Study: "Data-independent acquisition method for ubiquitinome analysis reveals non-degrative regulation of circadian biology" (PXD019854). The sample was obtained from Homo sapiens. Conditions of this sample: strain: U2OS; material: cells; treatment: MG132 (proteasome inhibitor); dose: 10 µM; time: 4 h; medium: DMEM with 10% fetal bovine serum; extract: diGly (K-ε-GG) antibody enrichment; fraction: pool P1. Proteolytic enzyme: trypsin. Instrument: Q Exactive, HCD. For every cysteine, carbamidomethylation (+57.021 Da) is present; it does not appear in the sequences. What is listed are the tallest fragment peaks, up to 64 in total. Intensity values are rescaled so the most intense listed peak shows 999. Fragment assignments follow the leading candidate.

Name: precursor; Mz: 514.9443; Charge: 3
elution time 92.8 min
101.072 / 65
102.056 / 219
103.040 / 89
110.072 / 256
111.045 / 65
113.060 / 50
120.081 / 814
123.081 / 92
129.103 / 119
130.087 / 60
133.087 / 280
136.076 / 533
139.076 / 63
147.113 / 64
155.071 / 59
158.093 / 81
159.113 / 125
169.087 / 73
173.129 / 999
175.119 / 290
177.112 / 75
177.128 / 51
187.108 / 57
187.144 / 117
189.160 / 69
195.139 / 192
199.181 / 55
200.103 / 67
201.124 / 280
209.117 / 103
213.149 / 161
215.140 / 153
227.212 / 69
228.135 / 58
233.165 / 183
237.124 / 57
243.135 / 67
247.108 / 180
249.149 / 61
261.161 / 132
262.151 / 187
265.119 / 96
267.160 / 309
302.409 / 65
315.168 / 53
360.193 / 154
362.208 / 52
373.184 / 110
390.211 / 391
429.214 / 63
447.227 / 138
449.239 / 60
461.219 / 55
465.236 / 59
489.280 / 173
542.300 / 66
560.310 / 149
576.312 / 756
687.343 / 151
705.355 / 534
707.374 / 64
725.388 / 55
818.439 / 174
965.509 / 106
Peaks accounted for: a2 (173.129); Imm-F (120.081); y5 (576.312); y6 (705.355); Imm-Y (136.076); y3 (390.211); y1 (175.119); b2 (201.124); Imm-E (102.056); y2 (262.151); int(LF-CO) (233.165); int(YT-H2O) (247.108); y7 (818.439); y4 (489.280); int(TL) (215.140); y6-H2O (687.343); b5-H2O (560.310); b4-H2O (447.227); int(LF) (261.161); int(SV-CO) (159.113); int(TL-CO) (187.144); y3-NH3 (373.184); y8 (965.509); int(YT) (265.119); y1-NH3 (158.093); int(LE) (243.135); Imm-Q (101.072); b6-H2O (707.374); b4 (465.236); int(VQ) (228.135); int(YT-CO) (237.124); int(SV) (187.108); b6 (725.388); int(SVQ) (315.168); int(TLF) (362.208)
Ranking:
#1 SLYTLFLESVQSR, probability 99%
Mods: none
Formula: C70H111N17O22
Intensity explained: 72%
Bonds covered: 10 of 12
Protein match: Gamma-tubulin complex component 5 (TUBGCP5, Q96RT8)
Measured neutral mass: 1541.811 Da
Order not shown by the fragments: S1-L2, Y3-T4